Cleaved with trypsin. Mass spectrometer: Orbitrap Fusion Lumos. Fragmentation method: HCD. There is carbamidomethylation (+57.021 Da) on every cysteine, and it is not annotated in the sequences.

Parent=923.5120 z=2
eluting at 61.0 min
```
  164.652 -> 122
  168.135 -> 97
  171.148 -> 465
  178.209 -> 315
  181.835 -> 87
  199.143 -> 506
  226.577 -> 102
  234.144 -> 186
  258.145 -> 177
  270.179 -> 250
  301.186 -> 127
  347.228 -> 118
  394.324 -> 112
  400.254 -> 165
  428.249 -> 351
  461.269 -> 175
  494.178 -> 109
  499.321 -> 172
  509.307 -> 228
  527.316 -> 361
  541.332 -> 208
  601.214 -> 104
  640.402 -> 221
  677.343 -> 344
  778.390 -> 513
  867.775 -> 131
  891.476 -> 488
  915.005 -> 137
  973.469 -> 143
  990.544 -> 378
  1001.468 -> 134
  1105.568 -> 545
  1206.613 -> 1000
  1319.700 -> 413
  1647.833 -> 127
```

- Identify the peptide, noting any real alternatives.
  1) VVASGLLTDVLTSENLSK (confidence 0.99)

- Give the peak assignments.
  [(171.15, "a2"), (199.14, "b2"), (234.14, "y2"), (258.15, "VAS internal"), (270.18, "b3"), (347.23, "y3"), (461.27, "y4"), (499.32, "a6"), (509.31, "b6-H2O"), (527.32, "b6"), (640.40, "b7"), (677.34, "y6"), (778.39, "y7"), (891.48, "y8"), (990.54, "y9"), (1105.57, "y10"), (1206.61, "y11"), (1319.70, "y12")]

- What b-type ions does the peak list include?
  b2, b3, b6 and b7.

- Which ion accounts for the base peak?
  The peak at m/z 1206.613 is the ion y11, which here means the last 11 residues (TDVLTSENLSK), charge 1+.